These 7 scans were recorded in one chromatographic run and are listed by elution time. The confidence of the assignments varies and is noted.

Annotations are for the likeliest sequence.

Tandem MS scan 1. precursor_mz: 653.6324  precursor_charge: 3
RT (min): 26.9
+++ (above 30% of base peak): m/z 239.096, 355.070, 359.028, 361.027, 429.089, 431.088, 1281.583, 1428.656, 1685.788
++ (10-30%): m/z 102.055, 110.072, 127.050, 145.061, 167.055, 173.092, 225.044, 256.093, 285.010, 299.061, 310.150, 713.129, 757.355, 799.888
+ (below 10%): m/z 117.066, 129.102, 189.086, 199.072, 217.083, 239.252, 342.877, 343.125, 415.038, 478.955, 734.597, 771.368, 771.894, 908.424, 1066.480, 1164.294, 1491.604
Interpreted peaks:
y2: 173.092
y3: 310.150
y10: 1066.480
y12: 1281.583
y13: 1428.656
y14²⁺: 771.368
y15²⁺: 799.888
y16: 1685.788
b2: 145.061
b2-H2O: 127.050
b3-H2O: 256.093
b4-H2O: 343.125
a2: 117.066
imm E: 102.055
imm H: 110.072
Possible identities:
1. GSESGIFTNTKESSSHHPG, 0.99

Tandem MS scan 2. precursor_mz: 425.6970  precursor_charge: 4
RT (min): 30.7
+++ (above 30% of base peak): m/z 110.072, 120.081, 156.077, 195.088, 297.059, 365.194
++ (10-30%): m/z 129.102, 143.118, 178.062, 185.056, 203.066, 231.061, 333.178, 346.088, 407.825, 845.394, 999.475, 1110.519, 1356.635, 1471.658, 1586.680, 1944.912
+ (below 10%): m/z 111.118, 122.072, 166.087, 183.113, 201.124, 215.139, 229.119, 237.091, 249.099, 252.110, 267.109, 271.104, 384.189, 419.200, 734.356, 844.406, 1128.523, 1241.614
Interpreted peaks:
y1: 156.077
y2: 271.104
y3: 384.189
y7: 734.356
y9: 999.475
y10: 1128.523
y11: 1241.614
y12: 1356.635
y13: 1471.658
y14: 1586.680
b2: 229.119
y8-H2O: 844.406
y8-NH3: 845.394
y10-H2O: 1110.519
a2: 201.124
int GH: 195.088
int DD-CO: 203.066
int DD: 231.061
int EH-H2O: 249.099
int GGH: 252.110
int EH: 267.109
int DDD: 346.088
imm H: 110.072
Possible identities:
1. LDDDLEHQGGHVLDH, 0.99

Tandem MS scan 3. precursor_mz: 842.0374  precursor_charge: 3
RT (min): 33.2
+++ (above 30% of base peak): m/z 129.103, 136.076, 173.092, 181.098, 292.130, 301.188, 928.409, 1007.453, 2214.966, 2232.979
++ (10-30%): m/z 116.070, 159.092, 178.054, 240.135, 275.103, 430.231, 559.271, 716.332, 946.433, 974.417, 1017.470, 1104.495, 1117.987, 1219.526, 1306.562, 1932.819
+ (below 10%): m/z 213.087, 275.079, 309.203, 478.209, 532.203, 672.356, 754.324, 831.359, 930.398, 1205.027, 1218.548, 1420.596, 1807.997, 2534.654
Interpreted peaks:
y1: 116.070
y2: 173.092
y3: 301.188
y4: 430.231
y5: 559.271
y6: 672.356
y8: 946.433
y9: 1017.470
y11: 1218.548
y17²⁺: 974.417
y19: 2232.979
b2: 292.130
b3: 478.209
b7: 1007.453
b8: 1104.495
b9: 1219.526
b10: 1306.562
b11: 1420.596
b12²⁺: 754.324
b20²⁺: 1205.027
y8-H2O: 928.409
y19-H2O: 2214.966
b2-NH3: 275.103
int PD: 213.087
int C[+57.0215]N: 275.079
imm Y: 136.076
imm W: 159.092
Possible identities:
1. YQWVRC[+57.0215]NPDSNSANC[+57.0215]LEEKGP, 0.99

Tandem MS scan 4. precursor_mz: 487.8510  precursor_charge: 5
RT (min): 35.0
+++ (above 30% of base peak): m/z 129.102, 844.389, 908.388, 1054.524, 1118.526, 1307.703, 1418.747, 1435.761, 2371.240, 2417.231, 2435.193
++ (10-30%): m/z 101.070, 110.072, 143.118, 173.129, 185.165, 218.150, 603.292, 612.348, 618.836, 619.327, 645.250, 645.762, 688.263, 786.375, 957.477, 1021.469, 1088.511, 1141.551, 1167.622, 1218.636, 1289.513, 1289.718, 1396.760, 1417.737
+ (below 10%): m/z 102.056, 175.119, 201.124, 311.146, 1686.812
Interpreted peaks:
y1: 175.119
y7: 908.388
y8: 1021.469
y9: 1118.526
y10²⁺: 603.292
b5: 619.327
y7-CH4SO: 844.389
y8-CH4SO: 957.477
y9-CH4SO: 1054.524
y14-NH3: 1686.812
b12-H2O: 1396.760
imm Q: 101.070
imm E: 102.056
imm H: 110.072
Possible identities:
1. [-17.0265]-QKLHELQEKLSPLGEEM[+15.9949]RDR, 0.90

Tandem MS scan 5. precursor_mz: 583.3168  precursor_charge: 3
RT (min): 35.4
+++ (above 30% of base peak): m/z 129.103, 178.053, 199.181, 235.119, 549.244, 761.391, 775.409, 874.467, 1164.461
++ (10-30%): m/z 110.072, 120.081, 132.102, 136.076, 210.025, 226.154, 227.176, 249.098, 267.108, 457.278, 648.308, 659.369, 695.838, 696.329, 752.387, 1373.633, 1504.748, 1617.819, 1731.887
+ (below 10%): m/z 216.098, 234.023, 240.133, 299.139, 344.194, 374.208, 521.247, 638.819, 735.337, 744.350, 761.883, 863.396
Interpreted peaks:
y1: 132.102
y6: 659.369
y14²⁺: 761.391
b2: 227.176
b7: 775.409
b8: 874.467
y14-NH3: 1504.748
y14-H2O²⁺: 752.387
y15-NH3: 1617.819
a2: 199.181
int SQK: 344.194
int SQKI: 457.278
int PHANE: 549.244
int PHANEV: 648.308
imm H: 110.072
Possible identities:
1. LLPHANEVSQKIGDNL, 0.90

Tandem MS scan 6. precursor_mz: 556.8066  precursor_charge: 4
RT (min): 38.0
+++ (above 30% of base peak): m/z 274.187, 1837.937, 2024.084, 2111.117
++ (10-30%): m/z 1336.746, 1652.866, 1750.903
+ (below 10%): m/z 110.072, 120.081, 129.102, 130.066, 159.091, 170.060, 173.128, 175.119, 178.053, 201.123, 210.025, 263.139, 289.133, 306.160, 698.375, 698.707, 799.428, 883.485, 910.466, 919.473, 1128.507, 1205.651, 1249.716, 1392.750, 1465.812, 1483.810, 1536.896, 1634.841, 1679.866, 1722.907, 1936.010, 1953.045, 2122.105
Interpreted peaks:
y1: 175.119
y2: 274.187
y7: 799.428
y13: 1536.896
y17: 1953.045
y18: 2024.084
y19: 2111.117
b2: 201.123
y17-NH3: 1936.010
a2: 173.128
Possible identities:
1. ISASAEELRQRLAPLAEDVR, 0.90

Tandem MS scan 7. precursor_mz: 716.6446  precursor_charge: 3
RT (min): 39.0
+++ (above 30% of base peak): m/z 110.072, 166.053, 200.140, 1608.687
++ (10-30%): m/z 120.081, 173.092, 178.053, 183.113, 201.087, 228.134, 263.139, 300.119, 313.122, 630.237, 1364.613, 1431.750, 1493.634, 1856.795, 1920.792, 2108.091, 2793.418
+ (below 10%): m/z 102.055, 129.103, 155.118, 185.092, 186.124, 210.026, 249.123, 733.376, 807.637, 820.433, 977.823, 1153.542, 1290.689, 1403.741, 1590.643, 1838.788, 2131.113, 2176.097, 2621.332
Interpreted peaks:
y1: 166.053
y2: 313.122
y17: 1920.792
b2: 228.134
y2-CH4SO: 249.123
y17-CH4SO: 1856.795
a2: 200.140
int PS: 185.092
int PSD: 300.119
int PSDSQD: 630.237
imm E: 102.055
imm H: 110.072
imm F: 120.081
Possible identities:
1. NLPSDSQDLGQHGLEEDFM[+15.9949], 0.60

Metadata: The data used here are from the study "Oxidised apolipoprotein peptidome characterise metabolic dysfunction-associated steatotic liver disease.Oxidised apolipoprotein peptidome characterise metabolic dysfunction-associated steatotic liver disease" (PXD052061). Organism(s): Homo sapiens. Conditions of this sample: material: serum. Sample preparation did not include digestion with a protease. Mass spectrometer: Q Exactive.